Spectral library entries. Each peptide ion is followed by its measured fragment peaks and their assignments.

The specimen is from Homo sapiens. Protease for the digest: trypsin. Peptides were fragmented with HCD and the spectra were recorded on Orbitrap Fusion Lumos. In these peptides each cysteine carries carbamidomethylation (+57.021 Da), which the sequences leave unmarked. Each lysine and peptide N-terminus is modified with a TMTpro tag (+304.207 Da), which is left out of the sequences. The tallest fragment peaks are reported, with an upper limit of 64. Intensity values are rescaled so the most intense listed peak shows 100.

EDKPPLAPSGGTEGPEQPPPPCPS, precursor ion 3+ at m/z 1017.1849
149.490	5	?
149.500	5	?
149.505	5	?
149.515	10	?
149.520	9	?
149.525	17	?
149.530	15	?
149.535	19	?
149.540	43	?
149.546	41	?
149.551	17	?
149.556	17	?
149.561	16	?
149.566	10	?
149.571	10	?
149.581	6	?
178.406	24	?
195.113	6	int(PP)
203.103	25	y2
227.103	7	int(PE)
258.091	20	int(PC)
327.149	7	?
355.143	18	int(PPC)
355.161	14	int(PEQ)
363.133	6	y3
388.288	5	?
412.183	6	int(GPEQ)
424.201	6	?
452.196	11	int(PPPC)
458.240	6	?
460.186	10	y4
521.254	11	?
529.225	5	int(PSGGTE)
549.249	17	int(PPPPC)
549.285	18	b2
557.239	96	y5
630.896	6	?
644.892	19	b6++
654.292	51	y6
680.411	45	b7++
751.344	100	y7
772.454	7	b9++
799.759	6	?
829.369	8	?
829.475	6	b11++
879.998	10	b12++
940.400	14	?
944.519	20	b13++
953.592	7	a3
973.030	28	b14++
981.587	44	b3
1011.437	5	?
1078.639	7	b4
1086.079	15	b16++
1094.591	9	?
1095.092	14	?
1136.611	6	?
1141.603	6	b17-NH3++
1150.105	11	b17++
1150.608	21	b17++ 13C
1260.780	5	a6
1288.776	21	b6
1318.626	8	?
1359.812	44	b7
ID confidence: very strong, 99%